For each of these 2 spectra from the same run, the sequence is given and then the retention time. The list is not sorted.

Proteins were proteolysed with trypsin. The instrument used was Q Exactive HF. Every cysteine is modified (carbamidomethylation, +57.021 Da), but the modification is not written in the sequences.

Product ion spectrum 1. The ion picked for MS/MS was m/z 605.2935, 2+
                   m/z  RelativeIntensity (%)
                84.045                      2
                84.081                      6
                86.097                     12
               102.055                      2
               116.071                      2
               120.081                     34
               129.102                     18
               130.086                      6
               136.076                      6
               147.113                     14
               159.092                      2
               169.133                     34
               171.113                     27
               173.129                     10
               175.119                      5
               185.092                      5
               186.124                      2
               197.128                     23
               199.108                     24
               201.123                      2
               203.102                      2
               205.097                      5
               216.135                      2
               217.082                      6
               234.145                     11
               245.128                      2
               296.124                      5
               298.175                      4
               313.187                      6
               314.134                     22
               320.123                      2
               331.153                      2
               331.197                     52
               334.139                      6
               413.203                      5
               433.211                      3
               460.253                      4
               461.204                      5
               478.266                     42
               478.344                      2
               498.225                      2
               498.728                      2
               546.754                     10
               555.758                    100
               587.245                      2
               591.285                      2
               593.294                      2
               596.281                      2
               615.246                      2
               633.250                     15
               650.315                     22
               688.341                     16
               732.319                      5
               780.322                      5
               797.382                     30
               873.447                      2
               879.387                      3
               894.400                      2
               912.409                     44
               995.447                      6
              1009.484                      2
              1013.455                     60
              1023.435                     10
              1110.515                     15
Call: VPTDFGDFPSK (0.99)
Fragment annotation:
555.758,y10^2
1013.455,y9
331.197,y3
912.409,y8
478.266,y4
169.133,a2
120.081,F immonium
797.382,y7
171.113,PT-CO internal
199.108,PT internal
197.128,b2
314.134,PTD internal
650.315,y6
129.102,y1-H2O
1110.515,y10
633.250,PTDFGD internal
147.113,y1
234.145,y2
546.754,y10-H2O^2
84.081,K-NH3 immonium
217.082,TD internal
313.187,y3-H2O
995.447,y9-H2O
130.086,y1-NH3
296.124,PTD-H2O internal
205.097,FG internal
413.203,b4
732.319,b7
461.204,PTDF internal
185.092,PS internal
460.253,y4-H2O
298.175,b3
879.387,b8
216.135,y2-H2O
498.728,y9-H2O^2+i
894.400,y8-H2O
320.123,DFG internal
593.294,y5
498.225,y9-H2O^2
245.128,FP internal
Recorded at 43.8 min

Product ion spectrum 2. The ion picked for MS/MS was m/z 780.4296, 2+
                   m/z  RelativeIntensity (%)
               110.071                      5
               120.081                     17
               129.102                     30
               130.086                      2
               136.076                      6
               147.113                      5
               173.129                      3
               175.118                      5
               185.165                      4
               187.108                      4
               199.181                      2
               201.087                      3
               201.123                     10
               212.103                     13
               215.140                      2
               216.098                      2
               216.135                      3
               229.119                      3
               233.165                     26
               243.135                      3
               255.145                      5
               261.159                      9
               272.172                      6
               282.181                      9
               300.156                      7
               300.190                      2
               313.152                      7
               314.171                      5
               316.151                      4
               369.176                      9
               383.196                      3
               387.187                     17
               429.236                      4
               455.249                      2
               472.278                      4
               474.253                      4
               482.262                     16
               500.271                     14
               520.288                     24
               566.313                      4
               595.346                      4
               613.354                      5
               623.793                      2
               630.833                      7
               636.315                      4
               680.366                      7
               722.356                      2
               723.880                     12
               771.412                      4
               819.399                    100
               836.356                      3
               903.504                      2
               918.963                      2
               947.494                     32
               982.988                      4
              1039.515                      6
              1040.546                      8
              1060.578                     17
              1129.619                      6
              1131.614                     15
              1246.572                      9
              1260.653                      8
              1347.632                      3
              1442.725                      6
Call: ISVEALKPSDTFPR (0.99)
Fragment annotation:
819.399,y7
947.494,y8
520.288,y4
1060.578,y9
387.187,SVEA internal
120.081,F immonium
482.262,b5-H2O
1131.614,y10
500.271,b5
723.880,y13^2
201.123,b2
282.181,b3-H2O
1260.653,y11
300.156,VEA internal
630.833,y11^2
680.366,y12^2
272.172,y2
175.118,y1
255.145,y2-NH3
314.171,EAL internal
613.354,b6
187.108,SV internal
566.313,y10^2
472.278,a5
316.151,SVE internal
771.412,prec-H2O^2
429.236,b4
474.253,y8^2
595.346,b6-H2O
229.119,VE internal
201.087,EA internal
173.129,a2
300.190,b3
Recorded at 42.9 min